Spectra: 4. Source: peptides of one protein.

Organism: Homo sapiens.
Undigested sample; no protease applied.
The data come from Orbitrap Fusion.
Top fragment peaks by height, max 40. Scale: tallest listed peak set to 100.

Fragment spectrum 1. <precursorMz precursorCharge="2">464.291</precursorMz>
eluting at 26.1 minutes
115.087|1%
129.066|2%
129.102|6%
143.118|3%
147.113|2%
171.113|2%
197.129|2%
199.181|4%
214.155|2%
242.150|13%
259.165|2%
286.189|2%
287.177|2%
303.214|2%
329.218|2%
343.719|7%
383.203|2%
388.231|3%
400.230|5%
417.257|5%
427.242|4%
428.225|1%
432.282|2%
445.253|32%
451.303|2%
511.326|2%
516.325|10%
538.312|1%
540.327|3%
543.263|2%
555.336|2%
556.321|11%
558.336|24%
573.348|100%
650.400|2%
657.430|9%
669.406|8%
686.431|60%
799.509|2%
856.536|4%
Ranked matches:
* AGIIGVNRK, 99%
Identified fragments: y5+ at 573.35; y6+ at 686.43; b3+ at 242.15; y5-NH3+ at 556.32; y4+ at 516.33; y6-NH3+ at 669.41; y6++ at 343.72; y1-H2O+ at 129.10; y3+ at 417.26; y3-NH3+ at 400.23; int. GVNR at 427.24; y8+ at 856.54; int. GI-CO at 143.12; y7+ at 799.51; int. GI at 171.11; y2-NH3+ at 286.19; y5++ at 287.18; a3+ at 214.16; y1+ at 147.11; b2+ at 129.07; b6+ at 511.33; y2+ at 303.21

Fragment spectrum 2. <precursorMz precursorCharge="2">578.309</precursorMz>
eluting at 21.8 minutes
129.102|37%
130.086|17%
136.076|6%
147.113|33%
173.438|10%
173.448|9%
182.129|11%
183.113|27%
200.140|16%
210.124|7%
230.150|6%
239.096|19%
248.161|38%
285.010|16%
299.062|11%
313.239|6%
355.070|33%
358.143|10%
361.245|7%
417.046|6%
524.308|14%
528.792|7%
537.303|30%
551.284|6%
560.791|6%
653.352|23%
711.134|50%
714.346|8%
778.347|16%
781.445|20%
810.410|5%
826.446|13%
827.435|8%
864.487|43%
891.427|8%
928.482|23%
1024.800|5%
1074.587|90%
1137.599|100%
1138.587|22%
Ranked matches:
* QVM(+15.99)KEYLTK, 99%
Identified fragments: y7-CH4SO+ at 864.49; y2+ at 248.16; y1-H2O+ at 129.10; y1+ at 147.11; y5+ at 653.35; y7+ at 928.48; y6+ at 781.45; y1-NH3+ at 130.09; a2+ at 200.14; b6-NH3+ at 778.35; y4+ at 524.31; b3-NH3+ at 358.14; b7-NH3+ at 891.43; b2-H2O+ at 210.12; y3+ at 361.25; immonium Y at 136.08; y2-H2O+ at 230.15

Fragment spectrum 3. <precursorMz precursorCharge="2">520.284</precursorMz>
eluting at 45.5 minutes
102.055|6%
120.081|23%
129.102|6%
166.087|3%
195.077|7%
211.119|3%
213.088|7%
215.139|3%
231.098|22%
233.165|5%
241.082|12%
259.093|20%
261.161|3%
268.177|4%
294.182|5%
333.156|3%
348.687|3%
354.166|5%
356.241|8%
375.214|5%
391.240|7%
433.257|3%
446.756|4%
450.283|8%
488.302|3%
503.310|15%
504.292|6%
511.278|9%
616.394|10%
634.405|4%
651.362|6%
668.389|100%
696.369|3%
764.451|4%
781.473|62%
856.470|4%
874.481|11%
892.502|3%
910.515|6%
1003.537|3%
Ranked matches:
* EELFARKF, 99%
Identified fragments: y5+ at 668.39; y6+ at 781.47; immonium F at 120.08; a2+ at 231.10; b2+ at 259.09; y4-H2O+ at 503.31; b2-H2O+ at 241.08; b7+ at 874.48; precursor-H2O++ at 511.28; int. ARK at 356.24; y3+ at 450.28; y6++ at 391.24; y7+ at 910.52; a1+ at 102.06; y4-NH3+ at 504.29; y5-NH3+ at 651.36; y2+ at 294.18; b3-H2O+ at 354.17; int. FAR at 375.21; y7-H2O++ at 446.76; b7-H2O+ at 856.47; y6-NH3+ at 764.45; y3-NH3+ at 433.26; y7-H2O+ at 892.50; y1+ at 166.09; int. LFAR at 488.30; y4++ at 261.16

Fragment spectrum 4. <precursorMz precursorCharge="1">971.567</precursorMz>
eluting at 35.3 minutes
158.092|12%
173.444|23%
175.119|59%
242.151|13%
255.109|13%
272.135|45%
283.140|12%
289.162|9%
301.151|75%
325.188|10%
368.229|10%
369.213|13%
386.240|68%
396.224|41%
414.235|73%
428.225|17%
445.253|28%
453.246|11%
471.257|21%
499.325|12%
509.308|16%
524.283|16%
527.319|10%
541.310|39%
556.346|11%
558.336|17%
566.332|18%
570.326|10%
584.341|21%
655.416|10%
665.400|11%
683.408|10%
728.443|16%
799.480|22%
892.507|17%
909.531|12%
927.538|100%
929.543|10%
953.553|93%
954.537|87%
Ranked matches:
* ATAGIIGVNR, 99%
Identified fragments: precursor-H2O+ at 953.55; precursor-NH3+ at 954.54; b4+ at 301.15; b5+ at 414.24; a5+ at 386.24; y1+ at 175.12; b5-H2O+ at 396.22; y5-NH3+ at 541.31; y4+ at 445.25; y8+ at 799.48; b7+ at 584.34; b7-H2O+ at 566.33; y5+ at 558.34; b6-H2O+ at 509.31; y7+ at 728.44; int. AGI at 242.15; a6+ at 499.33; b8-H2O+ at 665.40; a7+ at 556.35; a8+ at 655.42; b6+ at 527.32; b8+ at 683.41; y2+ at 289.16

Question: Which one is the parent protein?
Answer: Clathrin heavy chain 1 (CLTC, Q00610).